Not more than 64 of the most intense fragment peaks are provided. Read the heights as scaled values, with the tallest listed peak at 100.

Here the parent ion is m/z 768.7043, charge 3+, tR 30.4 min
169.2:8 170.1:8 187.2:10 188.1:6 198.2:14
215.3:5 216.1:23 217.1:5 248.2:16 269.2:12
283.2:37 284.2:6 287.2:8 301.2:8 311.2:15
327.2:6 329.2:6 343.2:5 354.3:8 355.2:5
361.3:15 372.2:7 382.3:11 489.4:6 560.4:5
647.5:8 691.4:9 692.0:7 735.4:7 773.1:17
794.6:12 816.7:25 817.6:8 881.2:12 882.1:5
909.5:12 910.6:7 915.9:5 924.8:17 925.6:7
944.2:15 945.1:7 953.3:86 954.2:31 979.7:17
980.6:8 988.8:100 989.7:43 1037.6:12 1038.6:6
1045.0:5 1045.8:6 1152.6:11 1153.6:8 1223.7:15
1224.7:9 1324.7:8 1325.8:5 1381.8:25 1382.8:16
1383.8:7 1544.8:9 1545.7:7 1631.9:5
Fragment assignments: y2 +TK (248.2) | y3 +L (361.3) | y4 +Q (489.4) | y5 +A (560.4) | y6 +S (647.5) | y7 +F (794.6) | y8 +D (909.5) | y9 +K (1037.6) | y10 +D (1152.6) | y11 +A (1223.7) | y12 +T (1324.7) | y13 +G (1381.8) | y13²⁺ (691.4) | y14 +Y (1544.8) | y14²⁺ (773.1) | y15 +S (1631.9) | y15²⁺ (816.7) | y16²⁺ +E (881.2) | y17²⁺ +S (924.8) | y18²⁺ +G (953.3) | y19²⁺ +A (988.8) | y20²⁺ +I (1045.0) | b3 +GGT (216.1) | b4 +I (329.2) | y3-H2O (343.2) | y18-H2O²⁺ (944.2) | y19-H2O²⁺ (979.7) | b3-H2O (198.2) | b4-H2O (311.2) | b5-H2O (382.3) | a4 (301.2) | a5 (372.2) | y8 13C (910.6) | y9 13C (1038.6) | y10 13C (1153.6) | y11 13C (1224.7) | y12 13C (1325.8) | y13 13C (1382.8) | y14 13C (1545.7)
Peptide: GGTIAGSESYGTADKDFSAQLTK
P(correct): 99%
Mods: none | Elemental formula: C98H154N26O38 | Theoretical neutral mass: 2303.0917 Da | Bonds covered: 19 of 22 | Measured neutral mass: 2303.091 Da | Order not shown by the fragments: G1-T3, T22-K23

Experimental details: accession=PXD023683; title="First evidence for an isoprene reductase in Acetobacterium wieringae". Sample conditions: organism: enrichment culture (Acetobacterium wieringae and Comamonas sp.); material: cells; medium: H2/bicarbonate minimal medium; treatment: isoprene; time: 10 days. Protease: trypsin. Mass spectrometer: Orbitrap Fusion Lumos. Fragmentation method: HCD. Expect fragment mass errors of up to 0.5 m/z.